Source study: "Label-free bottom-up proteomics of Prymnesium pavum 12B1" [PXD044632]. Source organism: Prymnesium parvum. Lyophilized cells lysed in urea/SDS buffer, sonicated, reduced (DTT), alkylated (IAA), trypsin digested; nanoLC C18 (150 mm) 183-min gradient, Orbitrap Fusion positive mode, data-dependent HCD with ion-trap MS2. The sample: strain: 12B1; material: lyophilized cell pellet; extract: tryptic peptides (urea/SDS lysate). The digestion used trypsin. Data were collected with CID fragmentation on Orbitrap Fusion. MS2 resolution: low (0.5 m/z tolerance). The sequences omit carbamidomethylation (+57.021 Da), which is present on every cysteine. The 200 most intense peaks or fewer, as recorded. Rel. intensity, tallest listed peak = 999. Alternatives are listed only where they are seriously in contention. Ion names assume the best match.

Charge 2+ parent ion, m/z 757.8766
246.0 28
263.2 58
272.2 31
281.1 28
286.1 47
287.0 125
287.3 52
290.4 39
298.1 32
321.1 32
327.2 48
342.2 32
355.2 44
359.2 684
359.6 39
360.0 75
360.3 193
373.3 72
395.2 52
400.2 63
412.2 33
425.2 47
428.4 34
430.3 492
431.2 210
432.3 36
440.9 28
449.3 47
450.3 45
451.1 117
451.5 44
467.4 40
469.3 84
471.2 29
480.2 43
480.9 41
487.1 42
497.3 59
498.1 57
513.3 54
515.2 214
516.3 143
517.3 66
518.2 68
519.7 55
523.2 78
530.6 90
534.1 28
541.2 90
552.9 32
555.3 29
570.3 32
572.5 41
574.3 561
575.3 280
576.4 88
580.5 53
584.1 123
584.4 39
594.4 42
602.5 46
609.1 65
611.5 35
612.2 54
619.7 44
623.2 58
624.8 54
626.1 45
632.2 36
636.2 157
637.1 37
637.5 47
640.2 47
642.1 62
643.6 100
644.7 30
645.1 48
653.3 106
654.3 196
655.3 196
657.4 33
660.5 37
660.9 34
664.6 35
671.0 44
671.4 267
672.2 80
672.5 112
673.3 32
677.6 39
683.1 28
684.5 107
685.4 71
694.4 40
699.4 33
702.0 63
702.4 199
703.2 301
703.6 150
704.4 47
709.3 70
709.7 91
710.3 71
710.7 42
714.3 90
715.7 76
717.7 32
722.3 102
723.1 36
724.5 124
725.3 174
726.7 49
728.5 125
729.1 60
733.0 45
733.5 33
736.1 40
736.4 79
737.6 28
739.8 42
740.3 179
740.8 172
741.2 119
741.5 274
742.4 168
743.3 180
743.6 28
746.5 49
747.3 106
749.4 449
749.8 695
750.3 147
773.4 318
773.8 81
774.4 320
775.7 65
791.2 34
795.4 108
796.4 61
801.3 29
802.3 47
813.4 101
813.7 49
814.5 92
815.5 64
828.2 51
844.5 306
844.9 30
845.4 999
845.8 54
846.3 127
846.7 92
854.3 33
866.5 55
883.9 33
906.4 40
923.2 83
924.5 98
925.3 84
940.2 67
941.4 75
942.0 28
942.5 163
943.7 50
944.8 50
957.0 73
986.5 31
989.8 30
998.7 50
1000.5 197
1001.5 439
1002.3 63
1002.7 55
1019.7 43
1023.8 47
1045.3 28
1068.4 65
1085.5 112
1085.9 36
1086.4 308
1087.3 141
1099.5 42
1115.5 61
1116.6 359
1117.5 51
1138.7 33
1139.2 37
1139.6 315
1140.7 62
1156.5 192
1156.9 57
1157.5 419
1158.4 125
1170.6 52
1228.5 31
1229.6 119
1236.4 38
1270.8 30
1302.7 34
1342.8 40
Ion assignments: {"359.2": "y3 +PSR", "430.3": "y4 +A", "574.3": "y6 +GS", "702.4": "y7 +Q", "773.4": "y8 +A", "844.5": "y9 +A", "1000.5": "y11 +GV", "287.0": "b3 +TGQ", "400.2": "b4 +L", "515.2": "b5 +D", "671.4": "b7 +GV", "813.4": "b9 +AA", "941.4": "b10 +Q", "1085.5": "b12 +GS", "1156.5": "b13 +A", "342.2": "y3-17", "497.3": "b5-18", "555.3": "b6-17", "653.3": "b7-18", "654.3": "b7-17", "725.3": "b8-17", "795.4": "b9-18", "924.5": "b10-17", "1139.6": "b13-17", "749.4": "prec-18^2+", "749.8": "prec-17^2+", "575.3": "y6 isotope", "672.2": "b7 isotope", "1140.7": "b13-17 isotope"}
Proposed peptide: TGQLDGVAAQGSAPSR (very strong)
Modified residues: none
Formula: C61H103N21O24
Monoisotopic mass: 1513.7485 Da
Intensity explained: 32%
Cleavages seen: 9 of 15
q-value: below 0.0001
Organism: Prymnesium parvum